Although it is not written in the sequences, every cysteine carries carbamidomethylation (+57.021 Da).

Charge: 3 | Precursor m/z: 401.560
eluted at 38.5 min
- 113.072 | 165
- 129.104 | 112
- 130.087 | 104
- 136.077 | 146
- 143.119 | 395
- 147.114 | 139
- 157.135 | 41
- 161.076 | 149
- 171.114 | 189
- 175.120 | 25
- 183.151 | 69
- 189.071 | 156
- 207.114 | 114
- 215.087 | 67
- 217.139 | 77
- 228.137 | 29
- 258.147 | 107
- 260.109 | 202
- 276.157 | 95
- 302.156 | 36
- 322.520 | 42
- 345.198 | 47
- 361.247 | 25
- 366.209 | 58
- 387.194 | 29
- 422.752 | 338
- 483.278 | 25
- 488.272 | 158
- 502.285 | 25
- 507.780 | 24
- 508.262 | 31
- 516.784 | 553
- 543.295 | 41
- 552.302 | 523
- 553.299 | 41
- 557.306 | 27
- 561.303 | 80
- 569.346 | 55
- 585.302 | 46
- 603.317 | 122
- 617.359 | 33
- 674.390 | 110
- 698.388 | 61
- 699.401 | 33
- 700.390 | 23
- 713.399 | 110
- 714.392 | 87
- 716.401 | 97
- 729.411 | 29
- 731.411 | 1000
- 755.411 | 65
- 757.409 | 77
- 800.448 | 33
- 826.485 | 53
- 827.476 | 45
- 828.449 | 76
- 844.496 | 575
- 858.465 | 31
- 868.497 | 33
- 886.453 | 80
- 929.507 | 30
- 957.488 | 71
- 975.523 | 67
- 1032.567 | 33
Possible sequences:
* VAGMLGLREEK (99%)
Molecular formula: C51H91N15O16S
Monoisotopic mass: 1201.6489 Da
Matched intensity: 72%
Cleavages seen: 9 of 10
Protein match: Methyl-CpG-binding protein 2 (MECP2, P51608)
Taxon: Homo sapiens
Neutral mass: 1201.658 Da
Fragment annotation: y1-H2O (129.104); y1-NH3 (130.087); a2 (143.119); y1 (147.114); internal-GM-CO (161.076); b2 (171.114); internal-GM (189.071); b3 (228.137); y2-H2O (258.147); internal-AGM (260.109); y2 (276.157); internal-GML (302.156); y6++ (366.209); y3-H2O (387.194); y7++ (422.752); y8++ (488.272); y9-H2O++ (507.780); y9++ (516.784); y4-H2O (543.295); y10++ (552.302); y4 (561.303); y5 (674.390); y6-H2O (713.399); y6 (731.411); y7-H2O (826.485); y7-NH3 (827.476); y7 (844.496); y9 (1032.567)

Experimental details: The sample derives from Homo sapiens. Proteolysis was carried out with trypsin. Dissociation method: HCD.